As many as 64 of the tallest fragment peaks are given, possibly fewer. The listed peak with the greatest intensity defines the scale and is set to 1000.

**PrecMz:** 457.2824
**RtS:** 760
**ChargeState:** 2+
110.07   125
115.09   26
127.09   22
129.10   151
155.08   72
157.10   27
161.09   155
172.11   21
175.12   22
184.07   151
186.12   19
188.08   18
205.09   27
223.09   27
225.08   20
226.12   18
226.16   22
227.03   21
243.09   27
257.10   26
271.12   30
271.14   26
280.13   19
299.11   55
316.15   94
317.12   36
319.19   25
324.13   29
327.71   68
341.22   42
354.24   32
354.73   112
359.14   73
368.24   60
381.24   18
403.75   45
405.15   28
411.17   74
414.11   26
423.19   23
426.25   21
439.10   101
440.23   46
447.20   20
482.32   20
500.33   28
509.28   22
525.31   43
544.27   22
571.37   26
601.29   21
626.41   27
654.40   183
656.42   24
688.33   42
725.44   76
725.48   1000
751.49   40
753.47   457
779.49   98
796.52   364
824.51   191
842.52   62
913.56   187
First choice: KRKSPGVAA
Est. probability: 99%
Mods: none
Mass error: -0.3 ppm
Share of listed intensity explained: 56%
Protein match: DCN1-like protein 5 (DCUN1D5, Q9BTE7)
Residues: 6-14
Measured neutral mass: 912.550 Da
Fragment matches: 161.09 (y2); 500.33 (b4); 654.40 (b6); 327.71 (b6++); 753.47 (b7); 824.51 (b8); 482.32 (b4-H2O); 319.19 (b6-NH3++); 368.24 (b7-H2O++); 403.75 (b8-H2O++); 626.41 (a6); 725.48 (a7); 796.52 (a8); 913.56 (parent)

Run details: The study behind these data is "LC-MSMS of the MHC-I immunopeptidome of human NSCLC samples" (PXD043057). The sample is from Homo sapiens. Recorded for this sample: material: lung tumor tissue; clinical group: non-small cell lung carcinoma; extract: MHC class I immunoprecipitation (W6/32), eluted peptides. Digestion enzyme: none used. Tandem mass spectra were obtained on orbitrap.